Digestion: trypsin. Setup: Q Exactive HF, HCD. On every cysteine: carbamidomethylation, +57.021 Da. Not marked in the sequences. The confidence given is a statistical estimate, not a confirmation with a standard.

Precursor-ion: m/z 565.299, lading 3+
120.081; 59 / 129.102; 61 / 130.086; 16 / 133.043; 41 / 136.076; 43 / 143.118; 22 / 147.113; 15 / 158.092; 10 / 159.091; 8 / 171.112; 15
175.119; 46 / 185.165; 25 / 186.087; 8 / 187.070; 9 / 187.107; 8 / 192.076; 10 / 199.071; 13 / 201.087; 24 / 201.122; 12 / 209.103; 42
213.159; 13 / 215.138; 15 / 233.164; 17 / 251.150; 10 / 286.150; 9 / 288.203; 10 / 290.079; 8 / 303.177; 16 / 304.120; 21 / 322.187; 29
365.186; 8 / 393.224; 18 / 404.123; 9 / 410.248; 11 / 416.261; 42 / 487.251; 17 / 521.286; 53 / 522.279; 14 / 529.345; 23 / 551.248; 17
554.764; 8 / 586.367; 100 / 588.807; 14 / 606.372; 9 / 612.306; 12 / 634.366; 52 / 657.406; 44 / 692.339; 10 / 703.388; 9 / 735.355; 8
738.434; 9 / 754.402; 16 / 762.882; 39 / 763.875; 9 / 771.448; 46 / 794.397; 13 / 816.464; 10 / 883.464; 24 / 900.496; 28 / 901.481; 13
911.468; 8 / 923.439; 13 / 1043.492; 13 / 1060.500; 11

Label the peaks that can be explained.
- y1, 175.119
- y2, 303.177
- y3, 416.261
- y4, 529.345
- y5, 586.367
- y6, 657.406
- y7, 771.448
- y8, 900.496
- b2, 209.103
- b3, 322.187
- b4, 393.224
- b5, 521.286
- b6, 634.366
- b7, 794.397
- b8, 923.439
- b10(2+), 554.764
- y1-17, 158.092
- y2-17, 286.150
- y8-17, 883.464
- y9-17, 1043.492
- a6, 606.372
- int GL-28, 143.118
- int GL, 171.112
- int NA, 186.087
- int HI, 251.150
- int CE, 290.079
- int CEN, 404.123
- imm C(cam), 133.043

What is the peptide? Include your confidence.
1. AHIAQLCENAGLLQR	0.99